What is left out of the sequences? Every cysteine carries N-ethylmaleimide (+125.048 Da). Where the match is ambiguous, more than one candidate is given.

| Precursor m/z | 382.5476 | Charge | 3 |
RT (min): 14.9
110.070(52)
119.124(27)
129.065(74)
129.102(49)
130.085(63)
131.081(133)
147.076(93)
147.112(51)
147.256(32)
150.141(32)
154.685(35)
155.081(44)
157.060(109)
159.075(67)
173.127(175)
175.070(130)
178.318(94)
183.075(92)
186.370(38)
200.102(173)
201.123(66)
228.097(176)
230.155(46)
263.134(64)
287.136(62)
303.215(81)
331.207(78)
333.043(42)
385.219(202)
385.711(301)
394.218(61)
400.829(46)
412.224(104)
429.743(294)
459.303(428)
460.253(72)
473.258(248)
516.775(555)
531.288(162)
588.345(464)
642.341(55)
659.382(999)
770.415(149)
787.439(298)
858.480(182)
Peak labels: 147.112 y1 +K, 303.215 y2 +R, 459.303 y4 +GV, 230.155 y4(2+), 588.345 y5 +E, 659.382 y6 +A, 787.439 y7 +Q, 858.480 y8 +A, 429.743 y8(2+), 473.258 y9(2+) +S, 516.775 y10(2+) +S, 201.123 b2 +LS, 129.102 y1-H2O, 130.085 y1-NH3, 770.415 y7-NH3, 385.219 y7-H2O(2+), 385.711 y7-NH3(2+), 173.127 a2, 131.081 internal SA-CO, 147.076 internal SS-CO, 157.060 internal SS-H2O, 159.075 internal SA, 175.070 internal SS, 200.102 internal AQ, 287.136 internal SAQ
ID: LSSAQAEGVRK - tentative; ISSAQAEGVRK - tentative

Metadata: Species listed for the study: Yarrowia lipolytica and Rhodotorula toruloides. The sample: strain: IFO0880; material: cells; method: label-free data-dependent acquisition, Orbitrap Fusion Lumos. Protease: trypsin. The technique used to fragment the peptides was HCD.